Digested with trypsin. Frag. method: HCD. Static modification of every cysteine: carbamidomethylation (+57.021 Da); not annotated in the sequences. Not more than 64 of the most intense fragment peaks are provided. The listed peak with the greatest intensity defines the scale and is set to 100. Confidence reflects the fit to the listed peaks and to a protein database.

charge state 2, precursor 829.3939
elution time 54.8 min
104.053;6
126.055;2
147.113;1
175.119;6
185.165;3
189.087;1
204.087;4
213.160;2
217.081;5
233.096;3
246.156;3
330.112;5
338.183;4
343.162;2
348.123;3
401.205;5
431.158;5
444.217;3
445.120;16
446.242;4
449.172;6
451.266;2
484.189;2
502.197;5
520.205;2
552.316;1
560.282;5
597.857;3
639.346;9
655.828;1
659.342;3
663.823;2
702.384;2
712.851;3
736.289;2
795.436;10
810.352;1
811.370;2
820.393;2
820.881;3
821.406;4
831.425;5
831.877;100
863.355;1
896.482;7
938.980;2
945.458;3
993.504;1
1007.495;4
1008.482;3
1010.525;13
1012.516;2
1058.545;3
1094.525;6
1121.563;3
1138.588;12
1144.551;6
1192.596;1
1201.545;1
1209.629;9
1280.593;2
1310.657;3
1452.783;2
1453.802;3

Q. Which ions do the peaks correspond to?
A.
mz,ion
1010.525,y9
1138.588,y10
795.436,y7
639.346,y5
1209.629,y11
896.482,y8
175.119,y1
449.172,b4
104.053,imm. M
217.081,b2
330.112,b3-18
502.197,b5-18
431.158,b4-18
338.183,y2
1310.657,y12
1121.563,y10-17
348.123,b3
712.851,y13-17^2
820.881,prec-17^2
820.393,prec-18^2
451.266,y3
520.205,b5
993.504,y9-17
1192.596,y11-17
863.355,b8
189.087,a2
552.316,y4

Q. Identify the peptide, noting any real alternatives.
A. DTMTAQNTGVSTLYR
Certainty: very high, 99%

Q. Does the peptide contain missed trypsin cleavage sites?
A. The peptide contains none.